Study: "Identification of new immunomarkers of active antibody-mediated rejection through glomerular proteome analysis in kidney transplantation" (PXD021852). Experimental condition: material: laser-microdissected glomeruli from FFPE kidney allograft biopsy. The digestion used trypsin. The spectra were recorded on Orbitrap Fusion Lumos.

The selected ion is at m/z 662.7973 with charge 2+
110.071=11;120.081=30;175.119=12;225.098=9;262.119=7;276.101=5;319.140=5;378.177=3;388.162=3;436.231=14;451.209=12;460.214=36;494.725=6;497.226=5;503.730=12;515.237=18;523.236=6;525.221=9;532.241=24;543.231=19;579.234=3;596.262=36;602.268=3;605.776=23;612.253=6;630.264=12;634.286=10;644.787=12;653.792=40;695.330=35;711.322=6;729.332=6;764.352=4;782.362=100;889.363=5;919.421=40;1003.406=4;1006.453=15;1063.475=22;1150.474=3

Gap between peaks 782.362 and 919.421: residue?
Between the peaks lies a gap of 137.059, matching histidine (H), for which the residue mass is 137.059.

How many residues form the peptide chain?
It contains 13 residues.

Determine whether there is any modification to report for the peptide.
Yes, the peptide has carbamidomethylation on C9.

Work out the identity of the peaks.
782.36 is y7, 919.42 is y8, 653.79 is parent-H2O^2, 460.21 is y8^2, 596.26 is y5, 695.33 is y6, 120.08 is Imm-F, 532.24 is y10^2, 605.78 is y11^2, 1063.48 is y10, 543.23 is b6, 515.24 is a6, 1006.45 is y9, 436.23 is y4, 630.26 is b7, 451.21 is y8-H2O^2, 503.73 is y9^2, 175.12 is y1, 110.07 is Imm-H, 634.29 is y12^2, 525.22 is b6-H2O, 225.10 is internal-SH, 262.12 is b3, 523.24 is y10-H2O^2, 729.33 is b8, 711.32 is b8-H2O, 494.73 is y9-H2O^2, 612.25 is b7-H2O, 319.14 is b4, 889.36 is b9, 1003.41 is b11, 764.35 is y7-H2O, 388.16 is b5-H2O, 579.23 is y5-NH3, 602.27 is a7, 1150.47 is b12

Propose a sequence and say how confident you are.
GGFGSHSVC[Carbamidomethyl]GGFR
Chance of being right: 0.99

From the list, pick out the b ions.
b3, b4, b6, b7, b8, b9, b11 and b12.

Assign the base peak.
It is y7 at m/z 782.362: the last 7 residues (SVCGGFR), charge 1+.